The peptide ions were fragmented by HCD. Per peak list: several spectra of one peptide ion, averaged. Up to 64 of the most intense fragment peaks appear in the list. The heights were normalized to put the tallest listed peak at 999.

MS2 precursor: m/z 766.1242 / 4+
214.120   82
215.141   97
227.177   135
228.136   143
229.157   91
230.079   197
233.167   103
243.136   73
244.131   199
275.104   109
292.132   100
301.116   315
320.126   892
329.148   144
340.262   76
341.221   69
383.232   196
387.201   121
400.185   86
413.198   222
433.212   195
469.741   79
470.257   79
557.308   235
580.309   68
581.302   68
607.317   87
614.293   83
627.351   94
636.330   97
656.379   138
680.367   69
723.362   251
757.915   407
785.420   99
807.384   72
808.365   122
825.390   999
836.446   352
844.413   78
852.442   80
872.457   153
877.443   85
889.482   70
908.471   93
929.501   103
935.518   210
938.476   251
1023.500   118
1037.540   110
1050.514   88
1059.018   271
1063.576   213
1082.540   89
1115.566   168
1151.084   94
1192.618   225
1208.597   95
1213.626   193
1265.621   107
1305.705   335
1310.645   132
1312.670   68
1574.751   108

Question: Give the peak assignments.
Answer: 614.293 y5 | 825.390 y7 +PN | 413.198 y7^2 | 938.476 y8 +L | 469.741 y8^2 | 1037.540 y9 +V | 1310.645 y12 +GSE | 1574.751 y14 +TY | 908.471 y16^2 +LK | 1023.500 y18^2 +DD | 1059.018 y19^2 +A | 1115.566 y20^2 +L | 1151.084 y21^2 +A | 1208.597 y22^2 +D | 1265.621 y23^2 +N | 320.126 b3 +DGF | 433.212 b4 +I | 807.384 y7-18 | 808.365 y7-17 | 1050.514 y19-17^2 | 292.132 a3 | 214.120 VN internal | 230.079 ND internal | 301.116 NDA internal | 329.148 VND internal | 400.185 VNDA internal

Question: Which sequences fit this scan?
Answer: DGFIVNDALADDLKTYGSEVLPNHENSK (0.99)

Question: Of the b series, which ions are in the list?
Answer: b3 and b4.